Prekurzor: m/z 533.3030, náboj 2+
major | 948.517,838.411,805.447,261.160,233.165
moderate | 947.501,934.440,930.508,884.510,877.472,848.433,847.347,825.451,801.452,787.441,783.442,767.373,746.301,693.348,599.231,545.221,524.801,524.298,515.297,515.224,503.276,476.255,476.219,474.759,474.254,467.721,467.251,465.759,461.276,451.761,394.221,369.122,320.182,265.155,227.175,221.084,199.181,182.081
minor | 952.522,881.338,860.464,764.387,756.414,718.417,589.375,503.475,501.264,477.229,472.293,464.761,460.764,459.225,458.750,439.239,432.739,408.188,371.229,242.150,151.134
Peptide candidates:
1. IFSEKPVFV (0.99)
Molecular formula: C53H80N10O13; Precursor mass error: +0.8 ppm; Share of listed intensity explained: 53%; Bond coverage: 7 of 8; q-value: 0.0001; Protein's organism: Homo sapiens; Measured neutral mass: 1064.591 Da
Ions assigned:
* 805.447 = y7
* 948.517 = b8
* 261.160 = b2
* 233.165 = a2
* 524.801 = precursor-18(2+) isotope
* 801.452 = b7
* 474.759 = b8(2+)
* 524.298 = precursor-18(2+)
* 465.759 = b8-18(2+)
* 265.155 = y2
* 787.441 = y7-18
* 930.508 = b8-18
* 394.221 = y7-18(2+)
* 461.276 = y4
* 783.442 = b7-18
* 472.293 = int. KPVF
* 718.417 = y6
* 589.375 = y5
* 477.229 = b4
* 952.522 = y8
* 459.225 = b4-18

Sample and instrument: The origin of the sample is Homo sapiens. Conditions of this sample: material: CD34-enriched hematopoietic progenitor cells from mobilized blood; clinical group: benign (no hematological malignancy); extract: HLA class I peptides (W6/32 immunoaffinity); method: nano-LC-MS/MS, Orbitrap Fusion Lumos, CID, positive. No enzymatic digestion preceded the measurement of these peptides. Ion dissociation was performed by CID.